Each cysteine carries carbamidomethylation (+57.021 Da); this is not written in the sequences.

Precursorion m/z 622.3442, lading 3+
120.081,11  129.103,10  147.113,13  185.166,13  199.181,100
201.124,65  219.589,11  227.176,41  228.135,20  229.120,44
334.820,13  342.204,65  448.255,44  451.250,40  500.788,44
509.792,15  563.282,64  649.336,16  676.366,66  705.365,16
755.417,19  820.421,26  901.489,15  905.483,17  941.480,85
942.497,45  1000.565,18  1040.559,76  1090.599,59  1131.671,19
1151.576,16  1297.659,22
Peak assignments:
- 147.11: y1
- 755.42: y6
- 941.48: y8
- 1040.56: y9
- 1297.66: y11
- 649.34: y11++
- 227.18: b2
- 342.20: b3
- 129.10: y1-H2O
- 199.18: a2
- 201.12: internal-LD-CO
- 228.14: internal-QV
- 229.12: internal-LD
Rank 1: ILDLLEQVGEHVCLVK [0.90]
Monoisotopic mass: 1864.0128 Da; Bonds covered: 7 of 15; Source protein: Uridine 5'-monophosphate synthase (LOC113492106, A0A7E5VAA5); Organism: Trichoplusia ni; Stretches of unproven order: E6-Q7, G9-E10, H11-V15

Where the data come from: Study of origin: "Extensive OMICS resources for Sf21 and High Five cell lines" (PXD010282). Species in the dataset: Spodoptera frugiperda and Trichoplusia ni. Sample conditions: strain: High Five; material: cells; extract: tryptic peptides, high pH reversed-phase prefractionated; method: MaxQuant Andromeda peak list, HCD FTMS. Proteolysis: trypsin. The software merged each recognised isotope cluster into one peak at charge 1.